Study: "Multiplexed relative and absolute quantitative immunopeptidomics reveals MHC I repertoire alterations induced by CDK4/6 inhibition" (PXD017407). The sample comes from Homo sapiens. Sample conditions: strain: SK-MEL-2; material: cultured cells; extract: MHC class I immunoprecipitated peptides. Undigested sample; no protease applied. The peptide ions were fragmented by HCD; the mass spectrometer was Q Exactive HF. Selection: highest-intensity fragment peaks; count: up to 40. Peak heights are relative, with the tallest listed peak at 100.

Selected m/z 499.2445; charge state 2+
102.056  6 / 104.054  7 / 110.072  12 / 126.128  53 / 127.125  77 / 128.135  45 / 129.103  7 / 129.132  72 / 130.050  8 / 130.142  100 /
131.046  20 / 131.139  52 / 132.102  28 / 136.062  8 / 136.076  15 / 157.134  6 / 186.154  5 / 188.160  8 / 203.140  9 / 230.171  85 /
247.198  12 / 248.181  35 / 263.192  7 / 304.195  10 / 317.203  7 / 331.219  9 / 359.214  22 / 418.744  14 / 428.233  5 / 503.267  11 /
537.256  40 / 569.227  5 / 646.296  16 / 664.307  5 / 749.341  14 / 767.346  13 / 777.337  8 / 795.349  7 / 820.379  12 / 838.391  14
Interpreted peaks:
132.102 → y1 +I
203.140 → y2 +A
664.307 → b6
795.349 → b7 +M
646.296 → b6-H2O
777.337 → b7-H2O
102.056 → a1
767.346 → a7
104.054 → M immonium
136.076 → Y immonium
Interpretation: ETYRGGMAI
P(correct): 90%
Chemical formula: C42H68N12O14S; Precursor mass error: +4.6 ppm; Intensity explained: 13%; Order taken from the database: E1-G6